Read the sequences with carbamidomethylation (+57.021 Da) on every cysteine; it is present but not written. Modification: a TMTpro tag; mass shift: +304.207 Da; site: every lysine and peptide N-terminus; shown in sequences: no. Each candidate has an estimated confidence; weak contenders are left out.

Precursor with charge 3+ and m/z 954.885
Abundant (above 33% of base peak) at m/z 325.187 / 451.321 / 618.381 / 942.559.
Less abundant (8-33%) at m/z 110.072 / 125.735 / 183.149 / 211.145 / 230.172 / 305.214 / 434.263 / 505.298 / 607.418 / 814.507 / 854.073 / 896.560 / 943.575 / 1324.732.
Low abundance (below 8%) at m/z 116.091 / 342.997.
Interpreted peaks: internal-IP-CO (183.15), internal-IP (211.15), tag ion (305.21), internal-PVQ (325.19), b1 (434.26), y1 (451.32), b2 (505.30), y3 (607.42), b3 (618.38), b5 (814.51), y6 (896.56), b6 (942.56), y10 (1324.73)
Hits:
1. EAIPVQPILSSVPTTETSTGVK (probable)
Elemental formula: C115[13C]14H218N26[15N]4O41
Calculated monoisotopic mass: 2861.6247 Da
Matched intensity: 85%
Cleavages seen: 9 of 21
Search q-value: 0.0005
Neutral mass: 2861.633 Da
Order not shown by the fragments: P4-V5, P7-V12, P13-E16, T17-T19, G20-V21

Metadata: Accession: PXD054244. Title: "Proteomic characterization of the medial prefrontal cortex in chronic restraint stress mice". The sample analysed here came from Mus musculus. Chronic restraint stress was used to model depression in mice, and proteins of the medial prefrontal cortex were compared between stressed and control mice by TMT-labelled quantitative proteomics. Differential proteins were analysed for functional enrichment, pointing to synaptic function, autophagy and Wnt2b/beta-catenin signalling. Protease used: trypsin. Run on Orbitrap Fusion Lumos.